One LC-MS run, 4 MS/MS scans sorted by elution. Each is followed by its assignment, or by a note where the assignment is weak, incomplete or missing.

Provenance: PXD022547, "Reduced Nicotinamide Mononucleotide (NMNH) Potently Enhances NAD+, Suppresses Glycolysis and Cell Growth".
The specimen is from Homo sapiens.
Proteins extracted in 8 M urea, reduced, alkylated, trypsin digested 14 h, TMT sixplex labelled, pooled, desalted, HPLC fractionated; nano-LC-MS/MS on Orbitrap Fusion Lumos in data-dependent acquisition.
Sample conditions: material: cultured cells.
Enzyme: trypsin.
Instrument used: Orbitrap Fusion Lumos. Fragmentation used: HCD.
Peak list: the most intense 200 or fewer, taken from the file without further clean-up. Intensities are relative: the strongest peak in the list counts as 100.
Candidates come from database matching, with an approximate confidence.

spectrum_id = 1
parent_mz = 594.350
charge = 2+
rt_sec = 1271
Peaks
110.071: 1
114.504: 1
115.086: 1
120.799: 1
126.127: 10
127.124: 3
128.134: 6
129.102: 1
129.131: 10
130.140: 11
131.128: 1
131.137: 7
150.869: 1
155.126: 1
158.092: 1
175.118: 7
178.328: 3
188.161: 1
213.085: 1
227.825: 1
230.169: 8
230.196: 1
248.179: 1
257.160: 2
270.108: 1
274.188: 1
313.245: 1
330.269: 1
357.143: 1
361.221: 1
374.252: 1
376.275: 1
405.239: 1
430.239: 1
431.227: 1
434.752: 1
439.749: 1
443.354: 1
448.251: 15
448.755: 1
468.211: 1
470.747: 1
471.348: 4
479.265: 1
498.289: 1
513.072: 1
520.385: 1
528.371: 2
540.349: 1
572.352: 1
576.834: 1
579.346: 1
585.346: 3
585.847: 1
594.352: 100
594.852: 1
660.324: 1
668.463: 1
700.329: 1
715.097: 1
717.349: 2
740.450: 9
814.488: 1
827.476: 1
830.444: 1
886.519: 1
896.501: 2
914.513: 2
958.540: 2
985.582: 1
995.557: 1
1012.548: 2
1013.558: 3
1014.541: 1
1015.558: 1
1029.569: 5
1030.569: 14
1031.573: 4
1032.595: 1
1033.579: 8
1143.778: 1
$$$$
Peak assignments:
- tag reporter, 126.13
- tag reporter, 127.12
- tag reporter, 128.13
- tag reporter, 129.13
- tag reporter, 130.14
- tag reporter, 131.14
- y1-NH3, 158.09
- y1, 175.12
- int PD, 213.09
- tag ion, 230.17
- y2-NH3, 257.16
- int GPD, 270.11
- y2, 274.19
- a1, 330.27
- y3, 361.22
- b6-H2O²⁺, 405.24
- y4-H2O, 430.24
- y4-NH3, 431.23
- a2, 443.35
- y4, 448.25
- b2, 471.35
- b8-H2O²⁺, 498.29
- b3, 528.37
- parent-H2O²⁺, 585.35
- parent-H2O²⁺ isotope, 585.85
- parent²⁺, 594.35
- parent²⁺ isotope, 594.85
- y6, 660.32
- y7-NH3, 700.33
- y7, 717.35
- b5, 740.45
- b6, 827.48
- y8, 830.44
- a7, 886.52
- b7-H2O, 896.50
- b7, 914.51
- b8-H2O, 995.56
ID: [TMT6plex]-KLGPDSSVR
How sure: 0.75
Alternatives: K[TMT6plex]LGPDSSVR - 0.20
Protein match: E3 ubiquitin-protein ligase HECTD1 (HECTD1, Q9ULT8) | Protein positions: 1463-1471 | Species: Homo sapiens

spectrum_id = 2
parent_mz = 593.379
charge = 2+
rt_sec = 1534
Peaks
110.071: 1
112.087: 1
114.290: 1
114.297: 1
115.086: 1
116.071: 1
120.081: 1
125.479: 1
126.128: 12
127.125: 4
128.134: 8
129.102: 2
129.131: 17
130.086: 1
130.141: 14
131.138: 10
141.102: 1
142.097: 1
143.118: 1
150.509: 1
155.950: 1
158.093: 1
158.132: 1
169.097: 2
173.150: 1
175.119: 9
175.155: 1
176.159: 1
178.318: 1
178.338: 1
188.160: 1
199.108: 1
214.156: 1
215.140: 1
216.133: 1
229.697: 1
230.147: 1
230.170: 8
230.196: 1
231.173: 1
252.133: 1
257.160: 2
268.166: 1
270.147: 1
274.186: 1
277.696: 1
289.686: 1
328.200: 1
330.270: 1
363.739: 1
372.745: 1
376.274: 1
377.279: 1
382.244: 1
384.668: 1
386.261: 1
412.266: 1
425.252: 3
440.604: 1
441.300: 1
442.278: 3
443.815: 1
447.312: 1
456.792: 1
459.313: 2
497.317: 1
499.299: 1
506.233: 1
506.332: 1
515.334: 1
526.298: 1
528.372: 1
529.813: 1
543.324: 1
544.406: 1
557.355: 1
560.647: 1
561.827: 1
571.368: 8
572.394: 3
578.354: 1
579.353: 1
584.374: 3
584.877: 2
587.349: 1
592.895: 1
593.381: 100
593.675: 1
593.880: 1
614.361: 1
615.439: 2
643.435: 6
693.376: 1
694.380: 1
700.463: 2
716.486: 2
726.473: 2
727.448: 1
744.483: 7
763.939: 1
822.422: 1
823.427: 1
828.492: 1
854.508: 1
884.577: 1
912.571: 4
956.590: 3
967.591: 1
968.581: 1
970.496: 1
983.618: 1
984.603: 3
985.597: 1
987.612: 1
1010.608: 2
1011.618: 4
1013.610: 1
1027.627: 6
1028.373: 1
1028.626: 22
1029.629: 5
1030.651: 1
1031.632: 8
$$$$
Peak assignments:
- Imm-R-NH3, 112.09
- tag reporter, 126.13
- tag reporter, 127.13
- tag reporter, 128.13
- tag reporter, 129.13
- tag reporter, 130.14
- tag reporter, 131.14
- y1-NH3, 158.09
- y1, 175.12
- tag ion, 230.17
- tag ion isotope, 231.17
- int ATP-H2O, 252.13
- y2-NH3, 257.16
- int PAV, 268.17
- int ATP, 270.15
- y2, 274.19
- y3-NH3, 328.20
- a1, 330.27
- b5-H2O²⁺, 363.74
- b5²⁺, 372.75
- b6-H2O²⁺, 412.27
- y4-NH3, 425.25
- b2-H2O, 441.30
- y4, 442.28
- b7²⁺, 456.79
- b2, 459.31
- b8-H2O²⁺, 497.32
- y5-NH3, 526.30
- y5, 543.32
- a3, 544.41
- b3, 572.39
- parent-H2O²⁺, 584.37
- parent-H2O²⁺ isotope, 584.88
- parent²⁺, 593.38
- parent²⁺ isotope, 593.88
- y6, 614.36
- a4, 615.44
- b4, 643.44
- a5, 716.49
- b5-H2O, 726.47
- y7, 727.45
- b5, 744.48
- y8, 828.49
- a7, 884.58
- b7, 912.57
ID: [TMT6plex]-KTLATPAVR
How sure: 0.45
Alternatives: K[TMT6plex]TLATPAVR - 0.45
Protein match: Lipoamide acyltransferase component of branched-chain alpha-keto acid dehydrogenase complex, mitochondrial (DBT, P11182) | Protein positions: 170-178 | Species: Homo sapiens

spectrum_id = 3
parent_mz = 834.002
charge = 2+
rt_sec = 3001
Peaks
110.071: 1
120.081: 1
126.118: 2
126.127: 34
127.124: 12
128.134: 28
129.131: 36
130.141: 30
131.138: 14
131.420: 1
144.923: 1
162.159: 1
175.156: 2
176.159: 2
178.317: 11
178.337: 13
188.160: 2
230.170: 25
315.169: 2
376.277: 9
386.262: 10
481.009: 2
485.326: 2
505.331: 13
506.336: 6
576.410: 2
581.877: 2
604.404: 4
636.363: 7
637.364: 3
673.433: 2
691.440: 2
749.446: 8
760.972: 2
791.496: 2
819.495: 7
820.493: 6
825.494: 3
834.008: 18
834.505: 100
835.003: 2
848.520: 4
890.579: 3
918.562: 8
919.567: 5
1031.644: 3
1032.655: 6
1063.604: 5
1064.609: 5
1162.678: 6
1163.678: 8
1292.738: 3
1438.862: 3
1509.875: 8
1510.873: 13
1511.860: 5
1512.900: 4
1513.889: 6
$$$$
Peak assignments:
- Imm-F, 120.08
- tag reporter, 126.12
- tag reporter, 126.13
- tag reporter, 127.12
- tag reporter, 128.13
- tag reporter, 129.13
- tag reporter, 130.14
- tag reporter, 131.14
- tag ion, 230.17
- int VSQ, 315.17
- y1, 376.28
- b2, 505.33
- b2 isotope, 506.34
- a3, 576.41
- b3, 604.40
- y3, 636.36
- y3 isotope, 637.36
- b4-H2O, 673.43
- b4, 691.44
- y4, 749.45
- a5, 791.50
- b5, 819.50
- b5 isotope, 820.49
- parent-NH3²⁺, 825.49
- parent²⁺, 834.01
- y5, 848.52
- b6, 918.56
- b6 isotope, 919.57
- b7, 1031.64
- y7, 1063.60
- y7 isotope, 1064.61
- b8, 1162.68
- b8 isotope, 1163.68
ID: FK[TMT6plex]VSQVIMEK[TMT6plex]
How sure: 0.99
Chemical formula: C71[13C]8H133N15[15N]2O19S | Calculated monoisotopic mass: 1665.9893 Da | Share of listed intensity explained: 61% | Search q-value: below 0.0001 | Protein match: PC4 and SFRS1-interacting protein (PSIP1, O75475) | Protein positions: 406-415 | Species: Homo sapiens

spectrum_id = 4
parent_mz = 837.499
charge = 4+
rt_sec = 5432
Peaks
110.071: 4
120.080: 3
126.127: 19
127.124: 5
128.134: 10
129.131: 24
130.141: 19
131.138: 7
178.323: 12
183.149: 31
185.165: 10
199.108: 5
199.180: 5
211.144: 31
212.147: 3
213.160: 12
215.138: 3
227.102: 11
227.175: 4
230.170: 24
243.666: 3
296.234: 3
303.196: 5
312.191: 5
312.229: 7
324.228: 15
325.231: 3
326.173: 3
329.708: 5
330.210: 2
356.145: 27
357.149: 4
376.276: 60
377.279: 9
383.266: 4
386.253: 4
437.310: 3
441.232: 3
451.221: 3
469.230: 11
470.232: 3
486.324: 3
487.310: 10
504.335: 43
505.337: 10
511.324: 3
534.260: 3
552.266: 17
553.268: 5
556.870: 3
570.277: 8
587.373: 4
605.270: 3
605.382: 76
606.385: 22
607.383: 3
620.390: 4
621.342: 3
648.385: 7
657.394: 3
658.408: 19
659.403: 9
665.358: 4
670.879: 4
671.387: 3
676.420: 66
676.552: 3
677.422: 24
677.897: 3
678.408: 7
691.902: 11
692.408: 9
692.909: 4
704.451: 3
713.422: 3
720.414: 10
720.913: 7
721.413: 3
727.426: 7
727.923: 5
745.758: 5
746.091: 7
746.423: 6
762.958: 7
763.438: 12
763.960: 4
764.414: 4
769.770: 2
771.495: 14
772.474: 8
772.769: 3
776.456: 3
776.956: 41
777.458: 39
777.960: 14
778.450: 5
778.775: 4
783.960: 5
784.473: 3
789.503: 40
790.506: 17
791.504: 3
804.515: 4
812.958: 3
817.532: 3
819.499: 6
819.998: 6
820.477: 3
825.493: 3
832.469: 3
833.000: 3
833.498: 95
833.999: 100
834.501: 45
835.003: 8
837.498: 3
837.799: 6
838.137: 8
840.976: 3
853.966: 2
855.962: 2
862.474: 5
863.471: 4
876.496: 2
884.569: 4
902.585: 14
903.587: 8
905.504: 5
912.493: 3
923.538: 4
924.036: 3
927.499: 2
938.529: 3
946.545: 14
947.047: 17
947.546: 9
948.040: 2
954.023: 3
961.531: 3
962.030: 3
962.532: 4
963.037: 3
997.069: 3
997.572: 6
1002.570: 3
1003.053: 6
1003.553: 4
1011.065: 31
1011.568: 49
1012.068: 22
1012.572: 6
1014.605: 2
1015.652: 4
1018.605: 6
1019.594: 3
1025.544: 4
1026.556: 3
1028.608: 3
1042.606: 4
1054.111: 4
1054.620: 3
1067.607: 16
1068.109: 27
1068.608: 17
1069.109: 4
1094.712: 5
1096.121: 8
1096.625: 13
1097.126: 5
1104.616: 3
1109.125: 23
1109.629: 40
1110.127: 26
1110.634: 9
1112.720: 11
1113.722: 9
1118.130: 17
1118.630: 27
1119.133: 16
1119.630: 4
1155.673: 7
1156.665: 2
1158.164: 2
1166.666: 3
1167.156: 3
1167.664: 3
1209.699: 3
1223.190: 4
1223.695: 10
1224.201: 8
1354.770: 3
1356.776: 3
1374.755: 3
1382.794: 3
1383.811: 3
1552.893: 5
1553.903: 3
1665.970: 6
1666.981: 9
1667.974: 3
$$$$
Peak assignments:
- Imm-H, 110.07
- tag reporter, 126.13
- tag reporter, 127.12
- tag reporter, 128.13
- tag reporter, 129.13
- tag reporter, 130.14
- tag reporter, 131.14
- int LP-CO, 183.15
- a2, 185.17
- int TP, 199.11
- int LL-CO, 199.18
- int LP, 211.14
- int LP isotope, 212.15
- b2, 213.16
- int LT, 215.14
- int PE, 227.10
- int LL, 227.18
- tag ion, 230.17
- y3²⁺, 303.20
- int LTP, 312.19
- b3, 312.23
- int LLP, 324.23
- int LLP isotope, 325.23
- y4-H2O²⁺, 329.71
- y4-H2O²⁺ isotope, 330.21
- int PEE, 356.15
- int PEE isotope, 357.15
- y1, 376.28
- y1 isotope, 377.28
- b4, 383.27
- y5-H2O²⁺, 386.25
- int PLIL, 437.31
- int ELTP, 441.23
- int LPEE, 469.23
- int LPEE isotope, 470.23
- y2-H2O, 486.32
- y2-NH3, 487.31
- y2, 504.34
- y2 isotope, 505.34
- b5, 511.32
- y8²⁺, 556.87
- int PEELT, 570.28
- y3-H2O, 587.37
- y3, 605.38
- y3 isotope, 606.39
- y3 2nd isotope, 607.38
- a6, 620.39
- b6, 648.39
- y4-H2O, 658.41
- y4, 676.42
- int VYK[TMT6plex]G, 677.42
- b10²⁺, 691.90
- b10²⁺ isotope, 692.41
- b10²⁺ 2nd isotope, 692.91
- b11²⁺, 720.41
- b11²⁺ isotope, 720.91
- b11²⁺ 2nd isotope, 721.41
- b18³⁺, 745.76
- b18³⁺ isotope, 746.09
- b18³⁺ 2nd isotope, 746.42
- y5-H2O, 771.50
- y5-NH3, 772.47
- b12²⁺, 776.96
- b12²⁺ isotope, 777.46
- b12²⁺ 2nd isotope, 777.96
- y12-H2O²⁺, 783.96
- y5, 789.50
- y5 isotope, 790.51
- y5 2nd isotope, 791.50
- parent-H2O⁴⁺, 833.00
- b13²⁺, 833.50
- b13²⁺ isotope, 834.00
- b13²⁺ 2nd isotope, 834.50
- b13²⁺ 3rd isotope, 835.00
- parent⁴⁺, 837.50
- b8, 862.47
- b8 isotope, 863.47
- y6-H2O, 884.57
- y6, 902.59
- y6 isotope, 903.59
- b15²⁺, 946.55
- b15²⁺ isotope, 947.05
- b15²⁺ 2nd isotope, 947.55
- b15²⁺ 3rd isotope, 948.04
- b16²⁺, 1011.07
- b16²⁺ isotope, 1011.57
- b16²⁺ 2nd isotope, 1012.07
- b16²⁺ 3rd isotope, 1012.57
- b9, 1025.54
- b9 isotope, 1026.56
- b17²⁺, 1067.61
- b17²⁺ isotope, 1068.11
- b17²⁺ 2nd isotope, 1068.61
- b17²⁺ 3rd isotope, 1069.11
- y8-H2O, 1094.71
- b18-H2O²⁺, 1109.13
- b18-NH3²⁺, 1109.63
- b18-NH3²⁺ isotope, 1110.13
- b18-NH3²⁺ 2nd isotope, 1110.63
- y8, 1112.72
- y8 isotope, 1113.72
- b18²⁺, 1118.13
- b18²⁺ isotope, 1118.63
- b18²⁺ 2nd isotope, 1119.13
- b18²⁺ 3rd isotope, 1119.63
- b19²⁺, 1166.67
- b20²⁺, 1223.19
- b20²⁺ isotope, 1223.70
- b20²⁺ 2nd isotope, 1224.20
- b10, 1382.79
- b12, 1552.89
- b12 isotope, 1553.90
- b13, 1665.97
- b13 isotope, 1666.98
- b13 2nd isotope, 1667.97
ID: VLVAQHDVYK[TMT6plex]GLLPEELTPLILATQK[TMT6plex]
How sure: 0.99
Chemical formula: C150[13C]8H262N34[15N]2O42 | Calculated monoisotopic mass: 3345.9681 Da | Share of listed intensity explained: 83% | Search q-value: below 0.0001 | Protein match: Electron transfer flavoprotein subunit alpha, mitochondrial (ETFA, P13804) | Protein positions: 76-101 | Species: Homo sapiens